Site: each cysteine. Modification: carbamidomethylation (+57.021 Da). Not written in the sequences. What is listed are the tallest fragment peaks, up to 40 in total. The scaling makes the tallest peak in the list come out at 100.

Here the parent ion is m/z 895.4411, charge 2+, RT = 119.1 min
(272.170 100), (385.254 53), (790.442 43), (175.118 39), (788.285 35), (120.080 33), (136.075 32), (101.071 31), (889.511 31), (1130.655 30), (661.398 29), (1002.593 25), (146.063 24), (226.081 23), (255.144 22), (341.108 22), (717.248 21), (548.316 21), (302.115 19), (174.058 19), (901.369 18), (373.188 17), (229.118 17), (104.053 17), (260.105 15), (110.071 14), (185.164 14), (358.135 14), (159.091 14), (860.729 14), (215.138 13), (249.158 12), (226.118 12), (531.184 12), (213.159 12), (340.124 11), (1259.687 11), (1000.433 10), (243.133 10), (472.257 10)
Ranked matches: {"[Acetyl]-MQNDEGALVELYIPR": "confident"}
Formula: C78H124N20O26S; Intensity explained: 79%; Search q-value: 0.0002; Protein: 40S ribosomal protein S21 (Bma-rps-21, A0A1I9G276); Residues: 1-15; Measured neutral mass: 1788.868 Da
Marked peaks:
| m/z | ion |
|---|---|
| 101.071 | imm Q |
| 104.053 | imm M |
| 136.075 | imm Y |
| 146.063 | a1 |
| 174.058 | b1 |
| 175.118 | y1 |
| 185.164 | int LV-CO |
| 213.159 | int LV |
| 215.138 | int EL-CO |
| 229.118 | int VE |
| 243.133 | int EL |
| 255.144 | y2-NH3 |
| 272.170 | y2 |
| 302.115 | b2 |
| 358.135 | int QND |
| 385.254 | y3 |
| 531.184 | b4 |
| 548.316 | y4 |
| 661.398 | y5 |
| 717.248 | b6 |
| 788.285 | b7 |
| 790.442 | y6 |
| 889.511 | y7 |
| 901.369 | b8 |
| 1000.433 | b9 |
| 1002.593 | y8 |
| 1130.655 | y10 |
| 1259.687 | y11 |

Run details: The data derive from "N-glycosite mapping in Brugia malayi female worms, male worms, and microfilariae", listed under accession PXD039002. The origin of the sample is Brugia malayi. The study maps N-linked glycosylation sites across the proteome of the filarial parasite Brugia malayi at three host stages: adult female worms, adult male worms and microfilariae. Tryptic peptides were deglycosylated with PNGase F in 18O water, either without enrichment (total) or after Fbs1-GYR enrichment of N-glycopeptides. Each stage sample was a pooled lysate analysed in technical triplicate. Sample details: material: microfilariae; time: microfilariae; treatment: PNGase F deglycosylation in 18O water; extract: total tryptic peptides (no enrichment). Peptides were generated by digestion with trypsin. Instrument: Q Exactive (fragmentation by HCD).